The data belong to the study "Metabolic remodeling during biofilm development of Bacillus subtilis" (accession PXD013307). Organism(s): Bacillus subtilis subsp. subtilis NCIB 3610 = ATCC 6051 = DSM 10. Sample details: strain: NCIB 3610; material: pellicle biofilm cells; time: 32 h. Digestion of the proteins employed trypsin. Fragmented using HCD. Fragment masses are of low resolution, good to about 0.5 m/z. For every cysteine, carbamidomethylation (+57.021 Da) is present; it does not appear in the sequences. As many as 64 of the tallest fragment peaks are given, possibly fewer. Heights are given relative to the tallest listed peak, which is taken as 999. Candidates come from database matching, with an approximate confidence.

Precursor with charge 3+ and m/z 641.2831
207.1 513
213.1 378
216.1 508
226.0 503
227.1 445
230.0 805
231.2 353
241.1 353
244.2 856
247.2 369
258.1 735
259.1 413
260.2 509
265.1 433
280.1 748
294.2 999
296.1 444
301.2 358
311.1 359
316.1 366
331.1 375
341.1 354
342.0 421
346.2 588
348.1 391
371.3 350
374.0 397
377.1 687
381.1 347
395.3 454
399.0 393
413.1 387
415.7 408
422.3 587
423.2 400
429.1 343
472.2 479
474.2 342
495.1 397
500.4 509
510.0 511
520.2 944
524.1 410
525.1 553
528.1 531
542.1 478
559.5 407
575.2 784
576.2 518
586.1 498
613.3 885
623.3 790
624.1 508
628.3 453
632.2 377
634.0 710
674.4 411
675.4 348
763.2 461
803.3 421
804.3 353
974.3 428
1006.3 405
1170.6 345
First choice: DKNGGNNDTGWENPEFK - 0.99
Molecular formula: C81H116N24O31
Theoretical neutral mass: 1920.8238 Da
Share of listed intensity explained: 16%
Bond coverage: 7 of 16
Protein: Oligopeptide-binding protein OppA (oppA, P24141)
Organism: Bacillus subtilis
Neutral mass: 1920.827 Da
Peak annotations: {"y2": 294.2, "y4": 520.2, "y6": 763.2, "y8": 1006.3, "b2": 244.2, "b5": 472.2, "b6": 586.1, "a2": 216.1}